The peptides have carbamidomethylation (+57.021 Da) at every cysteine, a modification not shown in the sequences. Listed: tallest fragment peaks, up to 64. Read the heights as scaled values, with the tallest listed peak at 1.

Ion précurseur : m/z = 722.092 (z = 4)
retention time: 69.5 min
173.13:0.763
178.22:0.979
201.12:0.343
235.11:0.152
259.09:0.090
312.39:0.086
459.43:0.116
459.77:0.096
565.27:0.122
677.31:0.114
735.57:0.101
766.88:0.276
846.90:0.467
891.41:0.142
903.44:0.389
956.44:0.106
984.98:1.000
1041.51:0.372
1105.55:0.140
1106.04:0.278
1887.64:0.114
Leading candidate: SLEEGCQIYLCGTK(+114.04)SDLLEEDRR
Estimated probability: 0.90
Modified residues: a diglycine remnant of ubiquitin on K14; Monoisotopic mass: 2884.3331 Da; Intensity explained: 61%; Bonds covered: 7 of 22; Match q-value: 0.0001; Protein: Ras-related protein Rab-24 (RAB24, Q969Q5); Residues: 108-130; Species: Homo sapiens; Observed mass: 2884.339 Da
Assigned peaks:
173.13  a(2)
201.12  b(2)
259.09  internal EE
766.88  y(12)²⁺
846.90  y(13)²⁺
903.44  y(14)²⁺
984.98  y(15)²⁺
1041.51  y(16)²⁺
1105.55  y(17)²⁺

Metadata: In terms of species, the sample is from Homo sapiens. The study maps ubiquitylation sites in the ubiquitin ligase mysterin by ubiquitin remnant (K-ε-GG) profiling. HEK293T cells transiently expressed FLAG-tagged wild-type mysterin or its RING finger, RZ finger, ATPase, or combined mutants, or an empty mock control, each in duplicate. Recorded for this sample: strain: HEK293T; material: cells; extract: K-ε-GG ubiquitin remnant peptide enrichment. Digestion of the proteins employed trypsin. Instrument used: Orbitrap Fusion Lumos. Fragmentation used: HCD.